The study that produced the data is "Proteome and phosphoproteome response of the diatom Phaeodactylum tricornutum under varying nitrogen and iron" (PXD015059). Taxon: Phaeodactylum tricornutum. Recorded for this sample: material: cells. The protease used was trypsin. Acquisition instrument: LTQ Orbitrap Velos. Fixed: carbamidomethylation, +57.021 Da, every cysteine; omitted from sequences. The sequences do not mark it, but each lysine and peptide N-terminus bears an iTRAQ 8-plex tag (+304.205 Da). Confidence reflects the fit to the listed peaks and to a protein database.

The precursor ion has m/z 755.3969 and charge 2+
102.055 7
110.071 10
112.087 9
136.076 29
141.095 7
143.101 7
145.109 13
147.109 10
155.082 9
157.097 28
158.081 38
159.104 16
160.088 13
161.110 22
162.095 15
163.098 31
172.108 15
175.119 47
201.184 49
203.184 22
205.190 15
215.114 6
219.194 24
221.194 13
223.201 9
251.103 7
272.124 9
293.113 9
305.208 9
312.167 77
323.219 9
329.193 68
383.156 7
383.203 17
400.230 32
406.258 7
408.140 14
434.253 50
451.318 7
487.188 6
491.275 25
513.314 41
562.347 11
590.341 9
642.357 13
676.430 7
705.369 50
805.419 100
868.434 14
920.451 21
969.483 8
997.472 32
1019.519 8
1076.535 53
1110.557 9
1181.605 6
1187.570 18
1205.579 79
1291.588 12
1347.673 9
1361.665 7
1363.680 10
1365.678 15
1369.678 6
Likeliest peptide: EGVDYELAPGR
Match confidence: high, 99%
Modified residues: only the fixed ones | Calculated mass: 1508.7778 Da | Intensity explained: 60% | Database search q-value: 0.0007 | Protein's organism: Phaeodactylum tricornutum | Neutral mass: 1508.779 Da | Residues whose order the peaks leave open: P9-G10
Peak identities:
102.055 7 imm. E
110.071 10 ?
112.087 9 imm. R-NH3
136.076 29 imm. Y
141.095 7 ?
143.101 7 ?
145.109 13 ?
147.109 10 ?
155.082 9 internal-PG
157.097 28 internal-GV
158.081 38 ?
159.104 16 ?
160.088 13 ?
161.110 22 ?
162.095 15 ?
163.098 31 ?
172.108 15 ?
175.119 47 y1
201.184 49 ?
203.184 22 ?
205.190 15 ?
215.114 6 y2-NH3
219.194 24 ?
221.194 13 ?
223.201 9 ?
251.103 7 ?
272.124 9 internal-GVD
293.113 9 internal-YE
305.208 9 ?
312.167 77 y3-NH3
323.219 9 ?
329.193 68 y3
383.156 7 ?
383.203 17 y4-NH3
400.230 32 y4
406.258 7 a1
408.140 14 internal-DYE
434.253 50 b1
451.318 7 ?
487.188 6 ?
491.275 25 b2
513.314 41 y5
562.347 11 a3
590.341 9 b3
642.357 13 y6
676.430 7 ?
705.369 50 b4
805.419 100 y7
868.434 14 b5
920.451 21 y8
969.483 8 a6
997.472 32 b6
1019.519 8 y9
1076.535 53 y10
1110.557 9 b7
1181.605 6 b8
1187.570 18 ?
1205.579 79 ?
1291.588 12 ?
1347.673 9 ?
1361.665 7 ?
1363.680 10 ?
1365.678 15 ?
1369.678 6 ?